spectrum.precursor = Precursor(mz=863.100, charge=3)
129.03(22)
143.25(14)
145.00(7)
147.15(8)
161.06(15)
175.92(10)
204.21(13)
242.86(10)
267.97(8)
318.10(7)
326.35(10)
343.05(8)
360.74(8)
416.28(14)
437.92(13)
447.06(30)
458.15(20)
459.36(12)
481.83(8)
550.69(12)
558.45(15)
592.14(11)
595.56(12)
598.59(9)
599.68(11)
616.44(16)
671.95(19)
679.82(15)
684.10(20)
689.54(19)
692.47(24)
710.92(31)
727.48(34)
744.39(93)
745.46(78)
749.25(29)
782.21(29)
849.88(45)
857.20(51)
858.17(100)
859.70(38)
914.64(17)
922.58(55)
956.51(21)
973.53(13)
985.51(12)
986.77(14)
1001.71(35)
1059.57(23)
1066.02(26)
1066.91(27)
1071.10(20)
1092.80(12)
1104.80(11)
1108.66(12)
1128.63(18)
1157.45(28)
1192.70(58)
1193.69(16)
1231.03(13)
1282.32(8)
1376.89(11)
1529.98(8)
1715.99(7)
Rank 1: KDVDKGTQHSDMFLLKPAEGGEGK
Certainty: secure, 99%
Close rivals: none in contention
PTMs: none | Chemical formula: C111H179N31O38S | Monoisotopic mass: 2586.2748 Da | Bond coverage: 10 of 23 | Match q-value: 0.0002 | Protein's organism: Mus musculus | Precursor neutral mass: 2586.278 Da | Stretches of unproven order: K1-D2, G6-D11, F13-L14, L15-E19, G20-E22
Assignments: 129.03 y1-H2O | 147.15 y1 | 204.21 y2 | 343.05 b3 | 447.06 y5 | 458.15 b4 | 671.95 b12 2+ | 679.82 y13-H2O 2+ | 710.92 y20 3+ | 744.39 y8 or b7 | 749.25 y21 3+ | 782.21 y22 3+ | 857.20 parent-H2O 3+ | 858.17 y16 2+ or b15 2+ | 922.58 y17 2+ or b16 2+ | 985.51 y10 | 1001.71 y19 2+ | 1066.02 y20 2+ | 1071.10 b19 2+ | 1192.70 b22 2+ | 1376.89 y13

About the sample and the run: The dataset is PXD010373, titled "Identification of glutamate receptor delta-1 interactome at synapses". Source species: Mus musculus. The sample: strain: Swiss; material: brain synaptic membrane fraction; time: postnatal day 15; extract: immunoprecipitation, on-bead tryptic digest. Proteolytic enzyme: trypsin. Measured on Orbitrap Fusion Lumos (HCD). Fragment tolerance: 0.5 m/z.